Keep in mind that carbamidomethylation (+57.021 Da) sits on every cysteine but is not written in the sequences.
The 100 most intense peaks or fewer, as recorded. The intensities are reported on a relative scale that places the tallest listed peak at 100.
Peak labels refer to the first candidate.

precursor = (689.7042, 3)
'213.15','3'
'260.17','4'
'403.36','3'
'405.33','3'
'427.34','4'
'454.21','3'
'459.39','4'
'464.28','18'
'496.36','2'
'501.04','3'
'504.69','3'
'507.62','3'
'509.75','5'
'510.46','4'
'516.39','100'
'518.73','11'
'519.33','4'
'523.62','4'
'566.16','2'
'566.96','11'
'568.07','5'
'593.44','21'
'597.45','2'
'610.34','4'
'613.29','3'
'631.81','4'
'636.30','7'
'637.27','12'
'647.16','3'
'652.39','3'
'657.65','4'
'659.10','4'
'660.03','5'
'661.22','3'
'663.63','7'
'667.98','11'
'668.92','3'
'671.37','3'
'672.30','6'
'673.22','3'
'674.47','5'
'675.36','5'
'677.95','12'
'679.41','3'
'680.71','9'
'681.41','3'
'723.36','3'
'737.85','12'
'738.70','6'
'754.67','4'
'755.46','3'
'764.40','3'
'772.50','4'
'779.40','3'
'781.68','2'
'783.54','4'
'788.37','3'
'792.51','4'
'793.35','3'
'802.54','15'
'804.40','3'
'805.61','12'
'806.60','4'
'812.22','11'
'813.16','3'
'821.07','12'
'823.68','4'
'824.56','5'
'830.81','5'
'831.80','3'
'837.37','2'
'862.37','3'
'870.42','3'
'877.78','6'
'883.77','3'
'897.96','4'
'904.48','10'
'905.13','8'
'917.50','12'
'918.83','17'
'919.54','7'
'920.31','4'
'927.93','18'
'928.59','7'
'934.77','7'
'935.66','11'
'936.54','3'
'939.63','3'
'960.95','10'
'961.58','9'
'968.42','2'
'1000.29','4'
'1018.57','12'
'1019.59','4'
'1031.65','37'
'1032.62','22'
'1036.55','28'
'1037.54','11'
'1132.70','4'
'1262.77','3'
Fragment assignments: 260.17 y2 +IK, 464.28 y4 +GF, 593.44 y5 +E, 805.61 y7 +LV, 1031.65 y9 +PE, 516.39 y9²⁺, 1132.70 y10 +T, 566.96 y10²⁺, 792.51 y15²⁺, 821.07 y16²⁺ +G, 927.93 y18²⁺ +TI, 213.15 b2 +IV, 427.34 b4 +TI, 772.50 b9, 935.66 b10 +Y, 1036.55 b11 +T, 518.73 b11²⁺, 1262.77 b13 +PE, 737.85 b15²⁺ +LV, 802.54 b16²⁺ +E, 904.48 b18²⁺ +GF, 960.95 b19²⁺ +I, 674.47 y6-H2O, 812.22 y16-H2O²⁺, 1018.57 b11-H2O, 917.50 y8-NH3 or b10-H2O, 806.60 y7+i, 936.54 b10+i, 1019.59 b11-H2O+i, 1032.62 y9+i, 1037.54 b11+i
Leading candidate: IVTIGGGSSYTPELVEGFIK
P(correct): 0.99
PTMs: none | Molecular formula: C95H151N21O30 | Error: -1.4 ppm | Share of listed intensity explained: 58% | Bonds covered: 11 of 19 | Source protein: Probable 6-phospho-beta-glucosidase (licH, P46320) | Observed mass: 2066.091 Da | Residues whose order the peaks leave open: I1-V2, T3-I4, G6-S9, P12-E13, L14-V15, G17-F18

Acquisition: Organism of origin: Bacillus subtilis subsp. subtilis str. 168. Conditions of this sample: strain: 168 trp+; material: cells; extract: Lys-C digest; method: LTQ Orbitrap Elite, CID. The method of fragmentation was CID. The fragment scans are low resolution (about ±0.5 m/z).